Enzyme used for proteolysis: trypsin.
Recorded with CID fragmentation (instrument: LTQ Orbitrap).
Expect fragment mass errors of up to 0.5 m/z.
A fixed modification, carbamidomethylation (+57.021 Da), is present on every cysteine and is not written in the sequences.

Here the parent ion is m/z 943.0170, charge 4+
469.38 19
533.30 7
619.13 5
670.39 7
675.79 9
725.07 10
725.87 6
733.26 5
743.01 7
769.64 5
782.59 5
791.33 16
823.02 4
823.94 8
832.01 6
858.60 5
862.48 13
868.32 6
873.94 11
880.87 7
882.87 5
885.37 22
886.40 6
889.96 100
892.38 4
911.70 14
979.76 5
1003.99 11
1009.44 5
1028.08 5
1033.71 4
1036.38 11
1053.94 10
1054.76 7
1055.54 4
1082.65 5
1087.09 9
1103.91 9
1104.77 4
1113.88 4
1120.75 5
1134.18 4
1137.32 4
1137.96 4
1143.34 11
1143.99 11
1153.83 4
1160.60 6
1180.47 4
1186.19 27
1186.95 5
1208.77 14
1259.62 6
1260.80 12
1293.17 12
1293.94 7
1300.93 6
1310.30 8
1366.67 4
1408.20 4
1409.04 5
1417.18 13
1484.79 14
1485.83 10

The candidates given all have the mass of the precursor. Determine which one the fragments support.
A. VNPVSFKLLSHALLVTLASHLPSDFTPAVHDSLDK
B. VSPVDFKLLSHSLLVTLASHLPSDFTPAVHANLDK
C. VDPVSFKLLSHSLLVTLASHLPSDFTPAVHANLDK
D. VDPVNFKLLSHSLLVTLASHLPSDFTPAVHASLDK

The answer is D. In terms of matched b and y ions, the counts are 9 for A, 7 for B, 8 for C and 31 for D.

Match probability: 99%
Identified fragments: 469.38 (y9 2+); 533.30 (y5); 670.39 (y6); 725.07 (b20 3+); 743.01 (y14 2+); 832.01 (b15 2+); 862.48 (b24 3+); 911.70 (y17 2+); 1003.99 (y19 2+); 1053.94 (y20 2+); 1087.09 (b20 2+); 1103.91 (y21 2+); 1143.34 (b21 2+); 1293.17 (b24 2+); 1417.18 (b26 2+); 1484.79 (y14); 1485.83 (y14 13C)